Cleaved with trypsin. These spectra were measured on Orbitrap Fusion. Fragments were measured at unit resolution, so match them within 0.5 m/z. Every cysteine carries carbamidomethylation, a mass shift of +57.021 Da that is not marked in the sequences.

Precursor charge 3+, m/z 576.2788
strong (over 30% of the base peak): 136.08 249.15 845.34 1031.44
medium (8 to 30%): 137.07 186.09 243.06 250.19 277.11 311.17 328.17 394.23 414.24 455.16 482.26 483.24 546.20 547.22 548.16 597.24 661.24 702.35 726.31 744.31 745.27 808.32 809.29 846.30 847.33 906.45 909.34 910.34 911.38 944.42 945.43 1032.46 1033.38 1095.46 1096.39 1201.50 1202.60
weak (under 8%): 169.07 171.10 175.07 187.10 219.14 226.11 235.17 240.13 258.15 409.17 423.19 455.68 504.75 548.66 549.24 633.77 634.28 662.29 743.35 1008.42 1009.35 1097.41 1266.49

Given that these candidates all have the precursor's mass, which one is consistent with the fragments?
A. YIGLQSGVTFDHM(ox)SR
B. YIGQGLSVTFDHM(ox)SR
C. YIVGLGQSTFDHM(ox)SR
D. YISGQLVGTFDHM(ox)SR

Selected: B, YIGQGLSVTFDHM(ox)SR.

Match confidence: 99%
Interpreted peaks:
| m/z | ion |
|---|---|
| 136.08 | immonium Y |
| 175.07 | y1 |
| 249.15 | a2 |
| 277.11 | b2 |
| 409.17 | y3 |
| 455.16 | y7^2 |
| 504.75 | y8^2 |
| 546.20 | y4 |
| 547.22 | y4 iso1 |
| 633.77 | y11^2 |
| 661.24 | y5 |
| 726.31 | y13^2 |
| 808.32 | y6 |
| 809.29 | y6 iso1 |
| 909.34 | y7 |
| 910.34 | y7 iso1 |
| 1008.42 | y8 |
| 1095.46 | y9 |